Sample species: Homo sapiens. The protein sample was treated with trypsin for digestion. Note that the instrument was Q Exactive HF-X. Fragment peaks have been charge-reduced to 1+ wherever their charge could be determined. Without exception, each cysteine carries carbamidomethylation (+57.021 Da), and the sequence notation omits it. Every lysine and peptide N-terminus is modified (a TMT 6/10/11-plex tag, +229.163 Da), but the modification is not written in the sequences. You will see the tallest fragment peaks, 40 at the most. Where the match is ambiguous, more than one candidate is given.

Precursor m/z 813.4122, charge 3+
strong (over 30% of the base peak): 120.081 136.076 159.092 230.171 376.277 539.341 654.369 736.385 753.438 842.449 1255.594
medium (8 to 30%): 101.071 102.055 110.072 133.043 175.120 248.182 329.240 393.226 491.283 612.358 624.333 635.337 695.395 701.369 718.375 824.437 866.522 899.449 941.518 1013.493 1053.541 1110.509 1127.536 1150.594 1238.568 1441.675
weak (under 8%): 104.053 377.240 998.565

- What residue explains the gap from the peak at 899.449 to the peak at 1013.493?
  The gap amounts to 114.044; the matching residue is asparagine (N) at residue mass 114.043.

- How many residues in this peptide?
  The peptide is 16 residues long.

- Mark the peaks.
  y1 376.28, y2 539.34, y3 654.37, y4 753.44, y5 866.52, b1 377.24, b2 491.28, b4 635.34, b5 736.39, b6 899.45, b7 1013.49, b8 1127.54, b9 1255.59, b10 1441.68, b5-H2O 718.38, b8-NH3 1110.51, b9-NH3 1238.57, Imm-Q 101.07, Imm-M 104.05, Imm-F 120.08, Imm-Y 136.08, Imm-W 159.09, tag ion 230.17

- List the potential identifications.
  FNSGTYNNQWMIVDYK
Chance of being right: 99%